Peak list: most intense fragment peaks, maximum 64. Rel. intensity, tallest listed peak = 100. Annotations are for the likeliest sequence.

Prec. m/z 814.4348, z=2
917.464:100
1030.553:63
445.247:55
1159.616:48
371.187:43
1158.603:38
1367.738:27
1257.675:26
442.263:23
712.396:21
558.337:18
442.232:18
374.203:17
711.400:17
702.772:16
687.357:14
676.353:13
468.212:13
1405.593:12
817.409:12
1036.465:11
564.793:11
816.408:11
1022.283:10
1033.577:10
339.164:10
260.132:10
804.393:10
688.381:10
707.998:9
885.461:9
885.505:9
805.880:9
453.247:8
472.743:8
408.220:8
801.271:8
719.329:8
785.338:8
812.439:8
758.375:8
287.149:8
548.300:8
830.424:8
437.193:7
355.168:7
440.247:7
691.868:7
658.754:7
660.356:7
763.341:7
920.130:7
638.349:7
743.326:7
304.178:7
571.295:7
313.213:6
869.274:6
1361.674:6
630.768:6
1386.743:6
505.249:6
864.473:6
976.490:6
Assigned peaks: y4 445.247, y5 558.337, y7 816.408, y8 917.464, y9 1030.553, y10 1158.603, y11 1257.675, b3 371.187, b6 711.400, b7 812.439, y10-NH3++ 571.295, y12-H2O 1367.738, int. VQLT 442.263, y7 iso1 817.409, y10 iso1 1159.616
Peptide call: LEQVQLTEELAAQR
Estimated confidence: 99%
Mods: none; Calculated mass: 1626.8577 Da; Explained intensity: 52%; Cleavages seen: 7 of 13; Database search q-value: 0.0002; Protein: Coiled-coil domain-containing protein 81 (Ccdc81, Q9D5W4); Location: 458-471; Protein's organism: Mus musculus; Measured neutral mass: 1626.855 Da

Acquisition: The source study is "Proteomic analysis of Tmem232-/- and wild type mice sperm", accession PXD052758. organism=Mus musculus. Cleaved with trypsin. Which instrument? timsTOF Pro. Charge deconvolution was applied to those fragments whose charge was readable.